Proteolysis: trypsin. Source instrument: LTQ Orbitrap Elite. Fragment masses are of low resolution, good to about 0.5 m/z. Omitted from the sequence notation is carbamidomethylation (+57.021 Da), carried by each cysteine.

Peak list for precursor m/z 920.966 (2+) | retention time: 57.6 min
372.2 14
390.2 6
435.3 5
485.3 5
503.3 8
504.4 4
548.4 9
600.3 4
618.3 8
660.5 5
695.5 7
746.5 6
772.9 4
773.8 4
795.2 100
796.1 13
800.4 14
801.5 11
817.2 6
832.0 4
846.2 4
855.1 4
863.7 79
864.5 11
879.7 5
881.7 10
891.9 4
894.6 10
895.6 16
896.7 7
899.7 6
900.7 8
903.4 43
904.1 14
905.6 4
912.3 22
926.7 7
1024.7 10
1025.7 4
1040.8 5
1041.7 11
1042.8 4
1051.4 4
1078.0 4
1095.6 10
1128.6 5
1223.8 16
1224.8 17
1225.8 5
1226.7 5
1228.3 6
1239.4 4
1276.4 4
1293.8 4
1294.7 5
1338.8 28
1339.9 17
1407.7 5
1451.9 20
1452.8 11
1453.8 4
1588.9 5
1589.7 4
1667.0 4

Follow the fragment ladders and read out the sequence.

With m/z 920.966 and charge 2+, the precursor has a neutral mass of 1839.917 Da.

y ladder as read from the C-terminus, with water plus a proton (19.018) as the base:
y 435.3: +416.3 = an unassigned stretch
y 548.4: +113.1 = L/I
y 695.5: +147.1 = F
y 895.6: +200.1 = possibly A + E, or L/I + S, or T + V (order not shown)
y 1024.7: +129.1 = E
y 1095.6: +70.9 = A
y 1223.8: +128.2 = K/Q
y 1338.8: +115.0 = D
y 1451.9: +113.1 = L/I
y 1588.9: +137.0 = H
Delta (MH+ - last y): 252.0 = possibly D + H (order not shown)

Here is the b series, read from the N-terminus and starting from a proton (1.007):
b 390.2: +389.2 = an unassigned stretch
b 503.3: +113.1 = L/I
b 618.3: +115.0 = D
b 746.5: +128.2 = K/Q
b 1293.8: +547.3 = an unassigned stretch
b 1667.0: +373.2 = an unassigned stretch
The whole peptide (MH+ - H2O) lies 155.9 above the last b ion, matching R

Joining the ladders at b 1667.0 and y 435.3: 260.4 = possibly E + M, or F + L/I, or L/I + M(+15.99), or P + Y (order not shown)

The steps fix [252.0]HLD(K/Q)AE[200.1]FL[260.4]R, where a mass stands for residues that they leave open. Leu and Ile weigh the same, so both are written L.

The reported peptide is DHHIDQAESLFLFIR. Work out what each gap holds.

The gap of 252.0 is DH, calculated 252.086.
The gap of 200.1 is SL, calculated 200.116.
The gap of 260.4 is FI, calculated 260.152.
Whole peptide: calculated 1839.927 Da, measured 1839.917.

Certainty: near certain, 99%
Matched peaks:
- 372.2: b_3-18
- 390.2: b_3
- 435.3: y_3
- 485.3: b_4-18
- 503.3: b_4
- 548.4: y_4
- 600.3: b_5-18
- 618.3: b_5
- 695.5: y_5
- 746.5: b_6
- 795.2: y_13^2+
- 800.4: b_7-17
- 863.7: y_14^2+
- 895.6: y_7
- 896.7: y_7 isotope
- 912.3: precursor-18^2+
- 1024.7: y_8
- 1025.7: y_8 isotope
- 1095.6: y_9
- 1128.6: b_10-18
- 1223.8: y_10
- 1293.8: b_11
- 1338.8: y_11
- 1339.9: y_11 isotope
- 1451.9: y_12
- 1452.8: y_12 isotope
- 1588.9: y_13
- 1589.7: y_13 isotope
- 1667.0: b_14